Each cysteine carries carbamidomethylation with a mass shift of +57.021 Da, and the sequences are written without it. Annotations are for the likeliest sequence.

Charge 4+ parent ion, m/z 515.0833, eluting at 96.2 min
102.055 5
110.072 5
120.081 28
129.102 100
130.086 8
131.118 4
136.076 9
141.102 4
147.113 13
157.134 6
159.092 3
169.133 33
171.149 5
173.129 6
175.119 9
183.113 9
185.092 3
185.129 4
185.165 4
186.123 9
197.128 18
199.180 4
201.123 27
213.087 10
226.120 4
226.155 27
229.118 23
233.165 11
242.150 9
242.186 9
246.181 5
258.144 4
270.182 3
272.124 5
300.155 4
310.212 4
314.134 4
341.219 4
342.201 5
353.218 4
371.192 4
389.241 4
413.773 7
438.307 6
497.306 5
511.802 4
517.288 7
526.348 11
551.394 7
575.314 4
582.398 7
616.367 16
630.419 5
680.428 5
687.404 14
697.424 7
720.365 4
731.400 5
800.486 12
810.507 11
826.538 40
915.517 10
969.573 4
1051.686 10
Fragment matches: 102.055 E immonium | 129.102 y(1)-H2O | 130.086 y(1)-NH3 | 147.113 y(1) | 169.133 b(3)-H2O^2+ | 233.165 b(4)-H2O^2+ | 242.186 b(2) | 258.144 y(2)-H2O | 310.212 internal PVI | 341.219 internal LQV | 389.241 y(3) | 413.773 y(7)^2+ | 438.307 internal KPVI | 526.348 y(9)^2+ | 551.394 internal PVIKI | 582.398 b(5) | 630.419 y(5) | 810.507 b(7) | 826.538 y(7) | 1051.686 y(9)
Sequence: IKLQVLDPVPKPVIKIEK
Reliability: 90%
Mods: none
Molecular formula: C98H173N23O24
Theoretical neutral mass: 2056.3024 Da
Precursor mass error: +0.8 ppm
Intensity explained: 45%
Bonds covered: 8 of 17
Protein: CD48 antigen (CD48, P09326)
Residues: 123-140
Observed mass: 2056.304 Da
Order not shown by the fragments: I1-K2, L3-V5, L6-D7, P8-V9, P10-K11, P12-V13, I14-K15, I16-E17

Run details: Sample: Homo sapiens. Sample details: material: peripheral blood mononuclear cells; treatment: untreated control; extract: nuclear proteins; method: Q Exactive LC-MS/MS. Proteins were subjected to digestion with trypsin. The method of fragmentation was HCD.